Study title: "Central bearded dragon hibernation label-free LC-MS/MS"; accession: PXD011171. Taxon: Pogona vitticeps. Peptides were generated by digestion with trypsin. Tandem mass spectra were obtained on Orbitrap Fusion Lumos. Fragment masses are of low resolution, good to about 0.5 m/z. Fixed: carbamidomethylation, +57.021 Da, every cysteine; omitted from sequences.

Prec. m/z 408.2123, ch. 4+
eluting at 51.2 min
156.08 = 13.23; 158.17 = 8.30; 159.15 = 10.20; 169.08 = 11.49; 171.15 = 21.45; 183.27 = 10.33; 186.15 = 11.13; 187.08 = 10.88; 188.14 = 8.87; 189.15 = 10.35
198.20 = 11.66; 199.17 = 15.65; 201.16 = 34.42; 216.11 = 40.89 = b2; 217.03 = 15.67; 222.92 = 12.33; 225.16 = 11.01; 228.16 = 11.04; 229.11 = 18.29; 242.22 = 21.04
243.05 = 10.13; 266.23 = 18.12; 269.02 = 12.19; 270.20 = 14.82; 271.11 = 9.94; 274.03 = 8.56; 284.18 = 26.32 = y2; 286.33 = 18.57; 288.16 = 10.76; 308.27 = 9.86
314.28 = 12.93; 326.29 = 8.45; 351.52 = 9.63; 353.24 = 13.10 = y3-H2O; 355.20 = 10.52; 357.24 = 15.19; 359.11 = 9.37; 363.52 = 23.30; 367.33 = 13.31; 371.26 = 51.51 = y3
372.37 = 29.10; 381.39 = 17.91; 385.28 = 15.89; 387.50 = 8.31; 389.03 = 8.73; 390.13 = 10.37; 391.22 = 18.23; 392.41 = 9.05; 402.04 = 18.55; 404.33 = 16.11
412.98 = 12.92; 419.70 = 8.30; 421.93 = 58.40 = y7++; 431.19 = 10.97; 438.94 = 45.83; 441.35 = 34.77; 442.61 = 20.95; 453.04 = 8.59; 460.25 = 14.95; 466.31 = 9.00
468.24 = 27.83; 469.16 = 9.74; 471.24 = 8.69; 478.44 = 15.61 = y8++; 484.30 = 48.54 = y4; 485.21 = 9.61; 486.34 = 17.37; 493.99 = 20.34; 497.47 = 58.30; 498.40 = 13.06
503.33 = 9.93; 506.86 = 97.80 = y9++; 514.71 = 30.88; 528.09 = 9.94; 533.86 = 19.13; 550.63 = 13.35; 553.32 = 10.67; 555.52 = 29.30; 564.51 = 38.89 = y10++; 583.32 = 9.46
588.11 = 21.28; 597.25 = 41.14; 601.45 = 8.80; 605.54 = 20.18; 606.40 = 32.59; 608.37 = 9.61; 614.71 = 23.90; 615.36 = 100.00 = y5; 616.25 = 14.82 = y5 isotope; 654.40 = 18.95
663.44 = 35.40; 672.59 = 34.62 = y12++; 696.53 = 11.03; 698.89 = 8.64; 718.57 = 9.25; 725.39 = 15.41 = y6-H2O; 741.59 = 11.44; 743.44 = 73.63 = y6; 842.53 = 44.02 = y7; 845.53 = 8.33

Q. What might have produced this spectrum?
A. TNADTDGLVKMLSHK (secure, 99%)

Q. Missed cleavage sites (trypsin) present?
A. 1 skipped, after K10.

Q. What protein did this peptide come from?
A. Dihydrolipoyl dehydrogenase (DLD, A0A6J0SFW3), residues 430 to 444.